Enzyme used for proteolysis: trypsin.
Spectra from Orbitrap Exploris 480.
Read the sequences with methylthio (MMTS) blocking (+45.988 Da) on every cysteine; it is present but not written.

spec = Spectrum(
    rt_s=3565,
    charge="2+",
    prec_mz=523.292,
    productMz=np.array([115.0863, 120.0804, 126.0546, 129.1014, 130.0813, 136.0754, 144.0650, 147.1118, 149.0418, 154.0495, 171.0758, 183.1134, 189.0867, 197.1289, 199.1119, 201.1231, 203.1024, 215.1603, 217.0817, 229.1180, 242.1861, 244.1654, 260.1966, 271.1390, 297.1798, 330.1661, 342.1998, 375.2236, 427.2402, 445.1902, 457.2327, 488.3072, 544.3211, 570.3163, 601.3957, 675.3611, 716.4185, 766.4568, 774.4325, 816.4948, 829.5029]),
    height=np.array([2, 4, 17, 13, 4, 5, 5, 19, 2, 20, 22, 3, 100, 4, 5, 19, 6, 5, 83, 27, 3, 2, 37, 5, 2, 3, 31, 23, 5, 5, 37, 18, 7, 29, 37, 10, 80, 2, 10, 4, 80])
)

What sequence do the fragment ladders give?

Precursor m/z = 523.292, charge = 2+, neutral mass = 1044.569 Da.

y ladder from the C-terminus, baseline water + proton = 19.018:
y1 147.1118: +128.0940 = K
y2 260.1966: +113.0848 = L/I
y3 375.2236: +115.0270 = D
y4 488.3072: +113.0836 = L/I
y5 601.3957: +113.0885 = L/I
y6 716.4185: +115.0228 = D
y7 829.5029: +113.0844 = L/I
Intact peptide (MH+) less the final y ion: 216.07 = a gap that may be D + T, or E + S (this step gives no order)

Reading from the N-terminal end, the b series starts at a proton (1.007):
b2 217.0817: +216.0744 = a gap that may be D + T, or E + S (this step gives no order)
b3 330.1661: +113.0844 = L/I
b4 445.1902: +115.0241 = D

Sequence with mass gaps: [216.0744]LDLLDLK. Leu and Ile weigh the same, so both are written L.

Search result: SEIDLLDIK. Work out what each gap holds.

- SE: calculated 216.075, observed 216.0744
Calculated mass 1044.570 Da; observed 1044.569 Da.

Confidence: 99%
Peak identities:
129.1014  y1-H2O
147.1118  y1
189.0867  a2
201.1231  internal ID-CO
217.0817  b2
229.1180  internal ID
242.1861  y2-H2O
260.1966  y2
330.1661  b3
342.1998  internal IDL
375.2236  y3
445.1902  b4
488.3072  y4
601.3957  y5
716.4185  y6
829.5029  y7